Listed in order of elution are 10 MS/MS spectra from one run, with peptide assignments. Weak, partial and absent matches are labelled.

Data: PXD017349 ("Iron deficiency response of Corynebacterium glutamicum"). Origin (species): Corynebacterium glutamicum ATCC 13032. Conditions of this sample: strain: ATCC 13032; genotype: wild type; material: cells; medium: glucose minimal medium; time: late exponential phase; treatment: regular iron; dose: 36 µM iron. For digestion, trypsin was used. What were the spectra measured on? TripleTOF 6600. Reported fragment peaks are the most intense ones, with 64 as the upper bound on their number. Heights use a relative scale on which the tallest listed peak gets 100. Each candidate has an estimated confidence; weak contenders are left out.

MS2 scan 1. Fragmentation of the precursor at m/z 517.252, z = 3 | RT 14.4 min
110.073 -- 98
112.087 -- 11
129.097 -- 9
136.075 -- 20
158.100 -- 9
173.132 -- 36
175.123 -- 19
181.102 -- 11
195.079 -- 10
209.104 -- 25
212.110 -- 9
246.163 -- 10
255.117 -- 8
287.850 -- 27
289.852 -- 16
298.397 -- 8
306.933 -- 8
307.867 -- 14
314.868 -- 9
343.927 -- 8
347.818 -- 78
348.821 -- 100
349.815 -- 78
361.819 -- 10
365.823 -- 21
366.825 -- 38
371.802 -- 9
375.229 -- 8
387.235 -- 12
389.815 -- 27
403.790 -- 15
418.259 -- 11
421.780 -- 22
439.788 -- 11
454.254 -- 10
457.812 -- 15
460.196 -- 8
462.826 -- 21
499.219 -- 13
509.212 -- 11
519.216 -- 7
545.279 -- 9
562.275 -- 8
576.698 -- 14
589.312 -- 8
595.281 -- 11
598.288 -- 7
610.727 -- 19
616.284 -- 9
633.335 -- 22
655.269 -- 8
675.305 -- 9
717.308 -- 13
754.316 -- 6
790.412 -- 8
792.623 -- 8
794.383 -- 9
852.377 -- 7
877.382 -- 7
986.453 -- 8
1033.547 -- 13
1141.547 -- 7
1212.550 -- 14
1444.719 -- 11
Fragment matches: no ion series assigned
Possible sequences: unidentified

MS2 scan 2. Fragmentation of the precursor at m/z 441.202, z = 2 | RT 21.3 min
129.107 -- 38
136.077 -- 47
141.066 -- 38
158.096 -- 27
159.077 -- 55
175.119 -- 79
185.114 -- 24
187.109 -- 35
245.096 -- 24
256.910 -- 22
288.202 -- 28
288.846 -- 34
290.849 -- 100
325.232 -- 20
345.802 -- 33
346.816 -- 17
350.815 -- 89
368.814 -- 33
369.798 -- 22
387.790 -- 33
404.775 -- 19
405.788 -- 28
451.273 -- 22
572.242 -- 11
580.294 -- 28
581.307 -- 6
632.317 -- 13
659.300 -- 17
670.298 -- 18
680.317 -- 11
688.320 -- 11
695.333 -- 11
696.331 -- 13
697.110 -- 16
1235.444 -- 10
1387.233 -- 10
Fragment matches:
m/z 136.077: Y immonium
m/z 159.077: a2
m/z 175.119: y1
m/z 288.202: y2
m/z 451.273: y3
m/z 695.333: y5
Possible sequences: {"DADEYIR": "75%"}

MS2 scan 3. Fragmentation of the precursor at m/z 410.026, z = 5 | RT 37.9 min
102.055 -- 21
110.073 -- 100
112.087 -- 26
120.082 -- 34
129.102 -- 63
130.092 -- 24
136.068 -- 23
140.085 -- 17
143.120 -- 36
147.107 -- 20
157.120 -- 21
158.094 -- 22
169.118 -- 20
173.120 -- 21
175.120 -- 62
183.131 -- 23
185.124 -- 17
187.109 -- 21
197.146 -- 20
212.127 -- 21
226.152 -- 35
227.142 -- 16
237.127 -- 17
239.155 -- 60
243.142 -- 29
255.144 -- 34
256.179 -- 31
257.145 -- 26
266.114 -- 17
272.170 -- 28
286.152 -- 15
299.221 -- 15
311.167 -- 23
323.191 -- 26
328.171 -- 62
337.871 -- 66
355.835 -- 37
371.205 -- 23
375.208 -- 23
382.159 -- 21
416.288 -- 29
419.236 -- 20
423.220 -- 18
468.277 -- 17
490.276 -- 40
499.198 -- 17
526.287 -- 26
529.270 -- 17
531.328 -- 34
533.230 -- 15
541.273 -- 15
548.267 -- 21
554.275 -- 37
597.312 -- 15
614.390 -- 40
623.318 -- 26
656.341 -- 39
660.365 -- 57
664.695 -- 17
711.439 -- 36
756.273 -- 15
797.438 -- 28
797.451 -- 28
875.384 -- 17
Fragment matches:
m/z 102.055: E immonium
m/z 110.073: H immonium
m/z 112.087: R-NH3 immonium
m/z 120.082: b2-NH3^2
m/z 129.102: y1-H2O
m/z 169.118: b3-H2O^2
m/z 173.120: y4^3
m/z 239.155: b2-NH3
m/z 255.144: b5-H2O^2
m/z 256.179: b2
m/z 526.287: y14^3
m/z 614.390: y5
m/z 656.341: b6
m/z 711.439: y6
Possible sequences: {"VRVDGEVHQLSDPPKLEK": "70%"}

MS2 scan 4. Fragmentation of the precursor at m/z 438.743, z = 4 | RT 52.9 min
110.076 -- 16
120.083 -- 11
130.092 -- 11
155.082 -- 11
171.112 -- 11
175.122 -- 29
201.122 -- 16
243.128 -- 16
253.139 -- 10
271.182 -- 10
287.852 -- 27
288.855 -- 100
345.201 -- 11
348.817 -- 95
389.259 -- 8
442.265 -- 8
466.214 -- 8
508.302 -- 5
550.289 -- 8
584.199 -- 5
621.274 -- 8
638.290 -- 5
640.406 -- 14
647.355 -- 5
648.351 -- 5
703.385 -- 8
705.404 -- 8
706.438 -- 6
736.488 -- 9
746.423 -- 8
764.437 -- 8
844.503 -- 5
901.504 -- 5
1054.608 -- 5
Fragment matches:
m/z 120.083: F immonium
m/z 175.122: y1
m/z 345.201: b7-H2O^2
m/z 442.265: b4
m/z 746.423: b8-H2O
m/z 764.437: b8
m/z 901.504: y7
Possible sequences: {"KLEAPAPGSHFIDTIR": "45%"}

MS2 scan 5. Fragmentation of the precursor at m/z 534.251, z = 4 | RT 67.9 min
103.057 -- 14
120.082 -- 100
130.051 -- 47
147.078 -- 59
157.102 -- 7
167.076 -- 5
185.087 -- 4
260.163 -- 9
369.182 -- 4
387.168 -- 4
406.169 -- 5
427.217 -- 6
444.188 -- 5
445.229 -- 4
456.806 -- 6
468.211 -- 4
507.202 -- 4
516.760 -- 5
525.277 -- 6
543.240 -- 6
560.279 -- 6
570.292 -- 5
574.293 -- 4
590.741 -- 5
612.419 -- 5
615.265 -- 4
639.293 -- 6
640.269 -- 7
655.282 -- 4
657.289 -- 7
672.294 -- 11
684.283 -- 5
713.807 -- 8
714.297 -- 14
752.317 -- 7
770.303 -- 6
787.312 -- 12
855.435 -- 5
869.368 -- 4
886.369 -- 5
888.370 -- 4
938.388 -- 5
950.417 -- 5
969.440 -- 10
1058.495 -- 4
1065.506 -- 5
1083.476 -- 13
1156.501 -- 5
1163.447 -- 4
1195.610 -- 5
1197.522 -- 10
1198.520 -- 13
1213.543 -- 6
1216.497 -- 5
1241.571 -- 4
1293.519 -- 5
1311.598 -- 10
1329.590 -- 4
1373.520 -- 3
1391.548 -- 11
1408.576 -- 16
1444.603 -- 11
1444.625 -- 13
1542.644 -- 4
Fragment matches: no ion series assigned
Possible sequences: no confident match

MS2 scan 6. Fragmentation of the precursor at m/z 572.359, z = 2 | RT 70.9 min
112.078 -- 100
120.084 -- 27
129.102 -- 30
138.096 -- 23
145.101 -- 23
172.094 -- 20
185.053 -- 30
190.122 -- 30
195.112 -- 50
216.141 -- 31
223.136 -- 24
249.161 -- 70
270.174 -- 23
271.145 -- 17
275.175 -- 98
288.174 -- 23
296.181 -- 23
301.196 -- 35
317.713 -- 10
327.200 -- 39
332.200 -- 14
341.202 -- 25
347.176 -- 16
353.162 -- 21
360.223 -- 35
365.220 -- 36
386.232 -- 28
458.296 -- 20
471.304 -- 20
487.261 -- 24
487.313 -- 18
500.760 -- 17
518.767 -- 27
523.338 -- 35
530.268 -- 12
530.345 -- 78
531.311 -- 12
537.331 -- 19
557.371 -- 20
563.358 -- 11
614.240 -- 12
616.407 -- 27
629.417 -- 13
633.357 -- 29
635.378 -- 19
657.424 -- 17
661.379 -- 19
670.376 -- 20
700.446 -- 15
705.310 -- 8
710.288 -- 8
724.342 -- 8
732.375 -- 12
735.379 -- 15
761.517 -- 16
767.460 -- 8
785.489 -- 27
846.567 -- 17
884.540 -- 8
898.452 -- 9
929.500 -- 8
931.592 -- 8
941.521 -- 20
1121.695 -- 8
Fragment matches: no ion series assigned
Possible sequences: no confident match

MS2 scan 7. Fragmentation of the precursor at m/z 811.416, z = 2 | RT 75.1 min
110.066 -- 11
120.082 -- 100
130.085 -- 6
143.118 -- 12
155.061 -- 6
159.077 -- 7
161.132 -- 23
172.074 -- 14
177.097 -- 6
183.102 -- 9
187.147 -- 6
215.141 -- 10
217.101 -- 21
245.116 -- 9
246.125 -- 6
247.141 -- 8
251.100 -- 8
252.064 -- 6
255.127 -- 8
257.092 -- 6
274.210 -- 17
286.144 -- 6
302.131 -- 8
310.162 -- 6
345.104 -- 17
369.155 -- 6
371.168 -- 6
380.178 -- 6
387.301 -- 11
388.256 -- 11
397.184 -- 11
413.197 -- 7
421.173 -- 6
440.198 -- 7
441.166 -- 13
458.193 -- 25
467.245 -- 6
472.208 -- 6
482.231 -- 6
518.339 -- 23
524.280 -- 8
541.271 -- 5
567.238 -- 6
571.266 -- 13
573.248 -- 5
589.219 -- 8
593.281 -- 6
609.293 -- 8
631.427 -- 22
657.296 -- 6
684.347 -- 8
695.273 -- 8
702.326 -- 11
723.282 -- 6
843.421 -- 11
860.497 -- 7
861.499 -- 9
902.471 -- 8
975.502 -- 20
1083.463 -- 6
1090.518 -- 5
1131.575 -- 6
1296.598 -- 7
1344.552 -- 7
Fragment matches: no ion series assigned
Possible sequences: not identified

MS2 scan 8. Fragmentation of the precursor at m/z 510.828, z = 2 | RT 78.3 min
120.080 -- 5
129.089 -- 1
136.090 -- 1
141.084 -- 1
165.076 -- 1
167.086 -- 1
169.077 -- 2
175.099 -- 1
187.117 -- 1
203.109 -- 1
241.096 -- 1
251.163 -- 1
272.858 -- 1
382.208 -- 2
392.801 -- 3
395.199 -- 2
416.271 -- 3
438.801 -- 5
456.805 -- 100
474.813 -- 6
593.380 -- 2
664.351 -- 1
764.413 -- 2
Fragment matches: no ion series assigned
Possible sequences: no peptide assigned

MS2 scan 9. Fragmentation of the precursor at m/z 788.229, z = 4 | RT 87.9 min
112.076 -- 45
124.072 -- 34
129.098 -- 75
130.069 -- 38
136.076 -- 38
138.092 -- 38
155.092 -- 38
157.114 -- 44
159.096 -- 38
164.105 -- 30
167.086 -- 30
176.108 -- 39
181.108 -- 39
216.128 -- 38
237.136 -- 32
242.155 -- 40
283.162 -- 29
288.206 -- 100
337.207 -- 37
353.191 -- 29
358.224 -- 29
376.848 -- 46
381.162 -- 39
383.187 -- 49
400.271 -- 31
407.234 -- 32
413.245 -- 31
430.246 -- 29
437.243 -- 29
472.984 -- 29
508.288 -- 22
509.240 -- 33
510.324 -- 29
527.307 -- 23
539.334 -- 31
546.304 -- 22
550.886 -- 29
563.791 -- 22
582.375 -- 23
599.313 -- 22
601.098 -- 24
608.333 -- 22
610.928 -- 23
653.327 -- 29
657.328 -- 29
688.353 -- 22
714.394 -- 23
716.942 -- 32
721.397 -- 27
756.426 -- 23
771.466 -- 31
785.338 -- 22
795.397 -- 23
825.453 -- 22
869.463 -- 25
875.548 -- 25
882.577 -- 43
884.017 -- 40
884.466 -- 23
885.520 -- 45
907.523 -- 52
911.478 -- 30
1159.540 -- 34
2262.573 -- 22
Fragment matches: no ion series assigned
Possible sequences: no confident match

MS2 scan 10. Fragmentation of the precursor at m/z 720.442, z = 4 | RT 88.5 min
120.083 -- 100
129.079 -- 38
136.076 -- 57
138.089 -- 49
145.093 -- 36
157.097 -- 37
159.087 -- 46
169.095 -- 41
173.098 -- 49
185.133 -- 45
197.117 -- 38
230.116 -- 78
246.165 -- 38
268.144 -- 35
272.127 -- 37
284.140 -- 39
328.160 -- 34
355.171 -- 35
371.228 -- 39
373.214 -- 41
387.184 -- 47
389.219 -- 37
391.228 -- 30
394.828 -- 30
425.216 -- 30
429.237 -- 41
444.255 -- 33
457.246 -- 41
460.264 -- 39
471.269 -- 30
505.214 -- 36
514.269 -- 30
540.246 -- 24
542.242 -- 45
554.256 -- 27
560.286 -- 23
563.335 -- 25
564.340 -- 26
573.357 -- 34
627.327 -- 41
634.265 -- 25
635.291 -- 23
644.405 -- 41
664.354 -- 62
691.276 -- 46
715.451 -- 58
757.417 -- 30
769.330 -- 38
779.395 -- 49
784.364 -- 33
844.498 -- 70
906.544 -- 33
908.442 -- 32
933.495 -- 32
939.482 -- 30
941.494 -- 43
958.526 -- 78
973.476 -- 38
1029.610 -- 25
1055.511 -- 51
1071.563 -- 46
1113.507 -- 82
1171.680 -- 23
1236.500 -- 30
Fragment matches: no ion series assigned
Possible sequences: no confident match